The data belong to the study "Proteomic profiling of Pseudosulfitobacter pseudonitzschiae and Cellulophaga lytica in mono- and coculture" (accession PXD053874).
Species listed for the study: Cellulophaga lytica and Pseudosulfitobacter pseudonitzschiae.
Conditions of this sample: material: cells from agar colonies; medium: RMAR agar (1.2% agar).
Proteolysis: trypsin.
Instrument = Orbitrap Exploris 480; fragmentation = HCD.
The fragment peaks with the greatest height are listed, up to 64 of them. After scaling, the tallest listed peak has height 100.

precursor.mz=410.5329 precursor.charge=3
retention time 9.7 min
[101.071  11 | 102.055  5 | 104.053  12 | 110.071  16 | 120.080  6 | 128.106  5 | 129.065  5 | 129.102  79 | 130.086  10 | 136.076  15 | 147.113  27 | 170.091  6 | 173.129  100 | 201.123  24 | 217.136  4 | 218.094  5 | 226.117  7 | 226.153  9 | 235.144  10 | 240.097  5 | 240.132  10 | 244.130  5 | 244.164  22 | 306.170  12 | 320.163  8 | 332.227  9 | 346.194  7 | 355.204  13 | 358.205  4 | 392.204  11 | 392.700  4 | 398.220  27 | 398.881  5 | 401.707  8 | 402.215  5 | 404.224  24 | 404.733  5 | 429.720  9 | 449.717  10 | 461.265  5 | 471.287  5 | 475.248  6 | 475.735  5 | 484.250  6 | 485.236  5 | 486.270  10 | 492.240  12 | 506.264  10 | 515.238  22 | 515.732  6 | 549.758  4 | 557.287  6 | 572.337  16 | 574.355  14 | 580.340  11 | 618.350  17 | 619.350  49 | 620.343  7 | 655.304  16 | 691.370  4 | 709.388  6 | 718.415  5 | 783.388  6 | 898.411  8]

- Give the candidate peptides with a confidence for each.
  TVMDKYGSSNK
Probability correct: 99%

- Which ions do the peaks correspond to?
  104.05 (Imm-M), 129.10 (y1-H2O), 130.09 (y1-NH3), 136.08 (Imm-Y), 147.11 (y1), 173.13 (a2), 201.12 (b2), 244.13 (y2-NH3), 392.20 (y7(2+)), 449.72 (y8(2+)), 492.24 (y5), 515.24 (y9(2+)), 655.30 (y6)

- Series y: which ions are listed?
  y1, y5, y6, y7, y8 and y9.